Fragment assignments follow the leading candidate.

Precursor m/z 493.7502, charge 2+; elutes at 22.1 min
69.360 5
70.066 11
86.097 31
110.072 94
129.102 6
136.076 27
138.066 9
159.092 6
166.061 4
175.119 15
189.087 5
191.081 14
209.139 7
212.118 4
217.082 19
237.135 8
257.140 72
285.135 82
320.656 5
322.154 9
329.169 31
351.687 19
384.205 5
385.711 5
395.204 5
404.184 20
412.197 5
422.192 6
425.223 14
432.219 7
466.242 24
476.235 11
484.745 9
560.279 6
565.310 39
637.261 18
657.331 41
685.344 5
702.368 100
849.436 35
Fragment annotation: 175.119 [y1 +R], 395.204 [y3 +GY], 466.242 [y4 +A], 565.310 [y5 +V], 702.368 [y6 +H], 351.687 [y6++], 849.436 [y7 +F], 425.223 [y7++], 285.135 [b2 +HF], 422.192 [b3 +H], 685.344 [y6-NH3], 404.184 [b3-H2O], 257.140 [a2], 484.745 [parent-H2O++], 209.139 [int(HV-CO)], 237.135 [int(HV)], 384.205 [int(FHV)], 110.072 [imm(H)], 136.076 [imm(Y)]
Shortlist:
  HFHVAGYR | high
Modifications: none; Calculated mass: 985.4882 Da; Backbone bonds with an ion: 6 of 7; Protein match: Methanobactin biosynthesis cassette protein MbnB (mbnB, A0ABX6EJ55); Residues: 191-198; Observed mass: 985.486 Da; Peptide ends: one end was not made by the enzyme; Stretches of unproven order: G6-Y7

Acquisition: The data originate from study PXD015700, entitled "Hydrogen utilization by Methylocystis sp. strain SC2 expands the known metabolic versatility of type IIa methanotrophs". Taxon: Methylocystis hydrogenophila. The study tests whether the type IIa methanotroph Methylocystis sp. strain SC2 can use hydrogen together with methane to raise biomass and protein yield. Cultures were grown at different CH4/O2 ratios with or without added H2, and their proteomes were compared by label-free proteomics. Recorded for this sample: strain: SC2; material: cells. The protease used was trypsin. Acquisition was done on Q Exactive.